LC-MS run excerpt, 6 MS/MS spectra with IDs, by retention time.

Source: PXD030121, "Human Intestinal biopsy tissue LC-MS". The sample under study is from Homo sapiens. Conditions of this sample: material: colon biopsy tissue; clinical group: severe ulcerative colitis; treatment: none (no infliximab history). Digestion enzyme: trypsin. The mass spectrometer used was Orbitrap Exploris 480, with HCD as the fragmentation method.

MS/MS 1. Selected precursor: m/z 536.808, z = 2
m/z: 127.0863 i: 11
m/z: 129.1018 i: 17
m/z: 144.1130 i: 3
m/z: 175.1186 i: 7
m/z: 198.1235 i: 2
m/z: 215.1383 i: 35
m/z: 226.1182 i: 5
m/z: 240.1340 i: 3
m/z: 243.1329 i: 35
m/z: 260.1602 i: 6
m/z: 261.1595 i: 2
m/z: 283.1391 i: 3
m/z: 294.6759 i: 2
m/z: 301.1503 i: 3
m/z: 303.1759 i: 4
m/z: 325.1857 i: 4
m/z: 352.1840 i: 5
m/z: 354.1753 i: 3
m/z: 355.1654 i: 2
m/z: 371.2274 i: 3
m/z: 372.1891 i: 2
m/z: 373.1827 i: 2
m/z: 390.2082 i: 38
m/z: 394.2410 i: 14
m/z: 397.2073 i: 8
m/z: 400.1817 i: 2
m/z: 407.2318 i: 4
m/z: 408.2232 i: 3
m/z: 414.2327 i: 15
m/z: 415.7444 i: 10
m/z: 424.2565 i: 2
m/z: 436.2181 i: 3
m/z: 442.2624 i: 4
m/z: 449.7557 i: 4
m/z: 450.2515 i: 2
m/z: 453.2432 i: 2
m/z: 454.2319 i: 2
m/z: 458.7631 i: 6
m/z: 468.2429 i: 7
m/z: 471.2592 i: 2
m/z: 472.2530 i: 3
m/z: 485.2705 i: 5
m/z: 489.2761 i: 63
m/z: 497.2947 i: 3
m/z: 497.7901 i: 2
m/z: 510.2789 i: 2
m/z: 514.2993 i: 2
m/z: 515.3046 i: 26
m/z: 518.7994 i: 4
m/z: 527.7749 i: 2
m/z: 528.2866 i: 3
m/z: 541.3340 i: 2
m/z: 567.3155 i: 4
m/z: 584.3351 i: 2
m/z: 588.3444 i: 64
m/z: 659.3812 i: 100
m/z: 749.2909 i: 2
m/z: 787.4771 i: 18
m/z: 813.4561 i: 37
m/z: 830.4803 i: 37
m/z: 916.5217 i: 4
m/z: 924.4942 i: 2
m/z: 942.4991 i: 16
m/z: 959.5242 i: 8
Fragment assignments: y1 +R = 175.12; y2 +Q = 303.18; y3 +S = 390.21; y4 +V = 489.28; y5 +V = 588.34; y5++ = 294.68; y6 +A = 659.38; y7 +K(carb) = 830.48; y7++ = 415.74; y8 +E = 959.52; b2 +IE = 243.13; b3 +K(carb) = 414.23; b4 +A = 485.27; b5 +V = 584.34; b8++ +VSQ = 449.76; y3-NH3 = 373.18; y4-NH3 = 472.25; y7-NH3 = 813.46; y7-NH3++ = 407.23; y8-NH3 = 942.50; b3-NH3 = 397.21; b4-NH3 = 468.24; b5-NH3 = 567.32; a2 = 215.14; int. EK(carb)-H2O = 283.14; int. EK(carb) = 301.15; int. EK(carb)A-H2O = 354.18; int. EK(carb)A = 372.19
Match: IEK(carb)AVVSQR
Assignment confidence: 90%
Molecular formula: C45H81N15O15 | Calculated mass: 1071.6037 Da | Backbone bonds with an ion: 8 of 8 | Species: Homo sapiens

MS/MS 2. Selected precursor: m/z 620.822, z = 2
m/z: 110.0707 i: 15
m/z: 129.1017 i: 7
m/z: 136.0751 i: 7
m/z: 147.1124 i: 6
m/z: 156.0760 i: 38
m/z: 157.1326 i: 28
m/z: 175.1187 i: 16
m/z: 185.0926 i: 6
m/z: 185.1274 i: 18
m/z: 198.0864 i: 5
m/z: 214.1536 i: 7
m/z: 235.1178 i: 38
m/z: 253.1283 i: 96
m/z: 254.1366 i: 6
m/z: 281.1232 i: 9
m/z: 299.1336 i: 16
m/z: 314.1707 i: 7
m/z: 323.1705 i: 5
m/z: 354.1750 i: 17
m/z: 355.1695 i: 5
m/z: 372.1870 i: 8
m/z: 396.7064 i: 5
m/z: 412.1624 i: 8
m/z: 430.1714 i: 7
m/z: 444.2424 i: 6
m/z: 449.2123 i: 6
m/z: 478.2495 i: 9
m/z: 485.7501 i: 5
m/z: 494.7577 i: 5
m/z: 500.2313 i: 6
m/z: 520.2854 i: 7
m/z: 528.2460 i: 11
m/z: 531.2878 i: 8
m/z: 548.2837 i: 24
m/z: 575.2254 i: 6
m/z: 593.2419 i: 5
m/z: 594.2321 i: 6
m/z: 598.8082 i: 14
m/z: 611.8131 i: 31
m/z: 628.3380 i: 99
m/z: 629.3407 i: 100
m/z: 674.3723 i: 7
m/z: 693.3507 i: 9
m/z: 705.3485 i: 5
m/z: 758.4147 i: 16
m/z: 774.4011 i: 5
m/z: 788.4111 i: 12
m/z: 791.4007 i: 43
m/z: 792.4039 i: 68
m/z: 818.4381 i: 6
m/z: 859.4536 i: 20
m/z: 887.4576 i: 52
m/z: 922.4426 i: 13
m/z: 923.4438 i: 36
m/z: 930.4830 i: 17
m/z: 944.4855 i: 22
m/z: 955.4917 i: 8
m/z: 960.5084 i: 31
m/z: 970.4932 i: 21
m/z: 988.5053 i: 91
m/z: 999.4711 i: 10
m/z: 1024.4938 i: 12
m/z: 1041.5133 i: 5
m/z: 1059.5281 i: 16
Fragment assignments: y1 +H = 156.08; y2 +P = 253.13; y3 +T = 354.18; y6 +PLE = 693.35; b3 +RYE = 449.21; b4 +V = 548.28; b5++ +P = 323.17; b6 +L = 758.41; b7 +E = 887.46; b8 +T = 988.51; b8++ = 494.76; y2-H2O = 235.12; b8-H2O = 970.49; b8-H2O++ = 485.75; a4 = 520.29; a8 = 960.51; precursor-H2O++ = 611.81; Imm-H = 110.07; Imm-Y = 136.08
Match: RYEVPLETPH
Assignment confidence: 90%
Molecular formula: C56H85N15O17 | Calculated mass: 1239.6248 Da | Backbone bonds with an ion: 7 of 9 | Species: Homo sapiens | Peptide ends: one end was not made by the enzyme

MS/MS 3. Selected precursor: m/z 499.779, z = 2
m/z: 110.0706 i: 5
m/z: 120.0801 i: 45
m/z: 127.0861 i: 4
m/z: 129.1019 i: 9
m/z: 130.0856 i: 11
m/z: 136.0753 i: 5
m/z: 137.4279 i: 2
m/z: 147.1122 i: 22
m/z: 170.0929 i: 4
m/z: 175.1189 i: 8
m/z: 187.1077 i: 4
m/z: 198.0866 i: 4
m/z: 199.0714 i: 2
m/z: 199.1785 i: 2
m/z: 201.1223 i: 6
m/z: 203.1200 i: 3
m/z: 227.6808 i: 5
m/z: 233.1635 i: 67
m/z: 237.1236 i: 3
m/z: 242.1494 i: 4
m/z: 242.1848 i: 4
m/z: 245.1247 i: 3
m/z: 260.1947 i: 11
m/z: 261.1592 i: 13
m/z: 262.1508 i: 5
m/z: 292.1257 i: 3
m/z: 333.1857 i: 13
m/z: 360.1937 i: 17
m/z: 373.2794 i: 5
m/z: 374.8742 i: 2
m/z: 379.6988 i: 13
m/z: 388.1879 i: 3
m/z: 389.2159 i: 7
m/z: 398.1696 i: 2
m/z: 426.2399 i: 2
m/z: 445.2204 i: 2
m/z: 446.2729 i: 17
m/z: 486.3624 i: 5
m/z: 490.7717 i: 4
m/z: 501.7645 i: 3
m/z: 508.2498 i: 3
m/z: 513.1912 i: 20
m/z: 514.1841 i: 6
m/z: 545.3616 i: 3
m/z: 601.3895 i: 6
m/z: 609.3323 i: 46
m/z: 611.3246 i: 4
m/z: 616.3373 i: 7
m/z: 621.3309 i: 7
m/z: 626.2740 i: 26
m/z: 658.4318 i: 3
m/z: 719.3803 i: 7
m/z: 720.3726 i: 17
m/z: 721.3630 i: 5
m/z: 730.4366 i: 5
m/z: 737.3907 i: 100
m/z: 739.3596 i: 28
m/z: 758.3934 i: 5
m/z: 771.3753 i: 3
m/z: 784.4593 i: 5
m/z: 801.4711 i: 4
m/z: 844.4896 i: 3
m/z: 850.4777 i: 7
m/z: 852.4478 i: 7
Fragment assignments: y1 +K = 147.11; y2 +L = 260.19; y3 +L = 373.28; y4 +I = 486.36; y5 +D = 601.39; y6 +E = 730.44; y7 +A = 801.47; b2 +QS(-h2o) = 198.09; b4 +AE = 398.17; b5 +D = 513.19; b6 +I = 626.27; b7 +L = 739.36; b8 +L = 852.45; y1-H2O = 129.10; y1-NH3 = 130.09; y2-H2O = 242.18; a2 = 170.09; precursor-H2O++ = 490.77
Match: QS(-h2o)AEDILLK
Assignment confidence: 85%
Molecular formula: C44H75N11O15 | Calculated mass: 997.5444 Da | Backbone bonds with an ion: 7 of 8 | Species: Homo sapiens
Likely interfering peptide: FIQYLASR (2+, m/z 499.28): y1 = 175.12; b2 = 261.16; y2 = 262.15; y3 = 333.19; b3 = 389.22; y4 = 446.27; y5 = 609.33; y6 = 737.39; y7 = 850.48

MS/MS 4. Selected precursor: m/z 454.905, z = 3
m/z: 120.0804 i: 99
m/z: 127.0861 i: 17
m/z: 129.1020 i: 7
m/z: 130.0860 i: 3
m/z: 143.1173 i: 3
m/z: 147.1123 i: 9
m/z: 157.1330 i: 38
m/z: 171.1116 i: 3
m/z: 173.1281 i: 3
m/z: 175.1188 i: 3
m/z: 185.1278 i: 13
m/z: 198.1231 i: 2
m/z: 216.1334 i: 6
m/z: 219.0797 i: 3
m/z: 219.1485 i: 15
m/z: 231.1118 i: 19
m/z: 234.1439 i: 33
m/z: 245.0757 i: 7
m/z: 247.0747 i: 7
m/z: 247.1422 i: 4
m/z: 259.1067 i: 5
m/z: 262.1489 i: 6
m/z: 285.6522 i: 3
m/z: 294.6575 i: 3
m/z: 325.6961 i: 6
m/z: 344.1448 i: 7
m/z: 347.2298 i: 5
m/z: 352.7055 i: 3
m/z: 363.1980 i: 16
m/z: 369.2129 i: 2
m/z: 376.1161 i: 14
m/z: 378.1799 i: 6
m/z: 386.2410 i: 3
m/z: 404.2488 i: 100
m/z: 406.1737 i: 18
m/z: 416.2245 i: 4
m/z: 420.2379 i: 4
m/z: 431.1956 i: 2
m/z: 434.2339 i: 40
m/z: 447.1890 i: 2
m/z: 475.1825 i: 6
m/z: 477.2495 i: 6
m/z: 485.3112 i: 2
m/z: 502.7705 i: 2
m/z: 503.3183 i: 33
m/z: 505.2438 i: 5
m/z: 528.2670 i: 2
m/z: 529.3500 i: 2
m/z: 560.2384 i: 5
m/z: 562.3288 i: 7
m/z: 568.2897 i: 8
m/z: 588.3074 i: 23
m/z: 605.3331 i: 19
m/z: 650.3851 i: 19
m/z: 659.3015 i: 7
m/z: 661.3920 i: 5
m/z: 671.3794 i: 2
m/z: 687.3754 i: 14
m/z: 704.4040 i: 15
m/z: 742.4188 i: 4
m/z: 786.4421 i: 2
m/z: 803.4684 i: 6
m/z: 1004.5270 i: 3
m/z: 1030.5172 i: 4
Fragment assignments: y1 +R = 175.12; y2 +S = 262.15; y3 +T = 363.20; y4 +A = 434.23; y5 +K(carb) = 605.33; y6 +V = 704.40; y6++ = 352.71; y7 +V = 803.47; b2 +AL = 185.13; b4 +MD = 431.20; b5 +E = 560.24; b6 +V = 659.30; y4-H2O = 416.22; y5-NH3 = 588.31; y5-NH3++ = 294.66; y6-NH3 = 687.38; y7-NH3 = 786.44; y9-NH3 = 1030.52; a2 = 157.13; int. DEV = 344.14; int. MDE = 376.12; int. MDEV = 475.18
Match: ALMDEVVK(carb)ATSR
Assignment confidence: 90%
Molecular formula: C56H99N17O20S | Calculated mass: 1361.6973 Da | Backbone bonds with an ion: 9 of 11 | Species: Homo sapiens

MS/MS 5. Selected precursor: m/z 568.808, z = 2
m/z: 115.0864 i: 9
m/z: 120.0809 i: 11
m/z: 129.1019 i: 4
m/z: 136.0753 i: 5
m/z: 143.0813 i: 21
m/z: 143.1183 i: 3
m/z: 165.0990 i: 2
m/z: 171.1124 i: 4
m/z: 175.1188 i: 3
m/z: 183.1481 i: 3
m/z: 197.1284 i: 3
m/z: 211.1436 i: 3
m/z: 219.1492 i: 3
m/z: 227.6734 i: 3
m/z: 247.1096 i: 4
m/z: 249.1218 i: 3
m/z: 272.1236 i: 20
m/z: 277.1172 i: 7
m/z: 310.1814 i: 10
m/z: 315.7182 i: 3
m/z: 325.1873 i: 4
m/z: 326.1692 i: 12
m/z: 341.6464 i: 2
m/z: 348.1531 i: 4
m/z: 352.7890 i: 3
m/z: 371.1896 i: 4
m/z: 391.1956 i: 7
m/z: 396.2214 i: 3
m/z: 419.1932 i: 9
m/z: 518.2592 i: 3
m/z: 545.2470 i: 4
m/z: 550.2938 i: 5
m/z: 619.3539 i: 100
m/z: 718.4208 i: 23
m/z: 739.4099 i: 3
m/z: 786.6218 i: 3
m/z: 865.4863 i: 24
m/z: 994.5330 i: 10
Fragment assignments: y1 +R = 175.12; y5 = 619.35; y5++ = 310.18; y6 +V = 718.42; y7 +F = 865.49; y8 +E = 994.53; b2 +AA = 143.08; b3 +E = 272.12; b4 +F = 419.19; b5 +V = 518.26; a2 = 115.09; a4 = 391.20; int. VP = 197.13; int. EF-CO = 249.12; int. EF = 277.12; int. AEF = 348.15; Imm-F = 120.08
Match: AAEFVPSFLR
Assignment confidence: 99%
Molecular formula: C54H81N13O14 | Calculated mass: 1135.6026 Da | Backbone bonds with an ion: 5 of 9 | Peptide ends: one end was not made by the enzyme

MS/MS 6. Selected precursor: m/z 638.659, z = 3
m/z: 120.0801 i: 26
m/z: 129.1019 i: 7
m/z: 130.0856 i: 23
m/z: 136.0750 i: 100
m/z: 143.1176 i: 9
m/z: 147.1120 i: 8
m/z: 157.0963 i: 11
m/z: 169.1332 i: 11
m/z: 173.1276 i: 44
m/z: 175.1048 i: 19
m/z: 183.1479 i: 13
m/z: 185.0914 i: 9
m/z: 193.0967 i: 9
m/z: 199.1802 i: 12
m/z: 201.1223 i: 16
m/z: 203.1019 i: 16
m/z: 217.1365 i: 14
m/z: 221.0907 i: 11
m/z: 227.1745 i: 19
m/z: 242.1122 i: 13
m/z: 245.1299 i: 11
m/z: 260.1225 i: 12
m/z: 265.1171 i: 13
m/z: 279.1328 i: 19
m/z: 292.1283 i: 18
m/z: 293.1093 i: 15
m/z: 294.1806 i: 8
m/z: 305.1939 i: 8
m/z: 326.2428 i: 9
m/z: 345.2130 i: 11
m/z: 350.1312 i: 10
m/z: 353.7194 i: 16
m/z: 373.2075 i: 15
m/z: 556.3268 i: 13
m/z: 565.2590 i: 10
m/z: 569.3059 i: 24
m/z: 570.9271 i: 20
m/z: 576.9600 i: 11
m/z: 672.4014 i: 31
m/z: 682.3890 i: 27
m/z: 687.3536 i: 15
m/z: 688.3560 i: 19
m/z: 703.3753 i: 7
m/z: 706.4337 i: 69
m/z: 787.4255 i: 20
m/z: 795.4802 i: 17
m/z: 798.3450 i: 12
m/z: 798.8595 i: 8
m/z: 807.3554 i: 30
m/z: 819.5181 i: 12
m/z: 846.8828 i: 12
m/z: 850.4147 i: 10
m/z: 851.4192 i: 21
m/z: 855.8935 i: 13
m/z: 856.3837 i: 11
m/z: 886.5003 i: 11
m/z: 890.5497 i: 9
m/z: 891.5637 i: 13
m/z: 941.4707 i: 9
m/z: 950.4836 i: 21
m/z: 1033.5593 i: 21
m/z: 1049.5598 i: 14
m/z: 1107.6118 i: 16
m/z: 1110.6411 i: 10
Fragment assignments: y1 +K = 147.11; y2 +F = 294.18; y4 +FQ = 569.31; y5 +I = 682.39; y6 +I = 795.48; y9 +PSQ = 1107.61; b2 +SI = 201.12; b7 = 807.36; y1-H2O = 129.10; y1-NH3 = 130.09; a2 = 173.13; int. YEG = 350.13; Imm-F = 120.08; Imm-Y = 136.08
Match: SIYEGQEPSQIIFQFK
Assignment confidence: 90%
Molecular formula: C89H132N20O27 | Calculated mass: 1912.9571 Da | Backbone bonds with an ion: 7 of 15 | Species: Homo sapiens | Peptide ends: one end was not made by the enzyme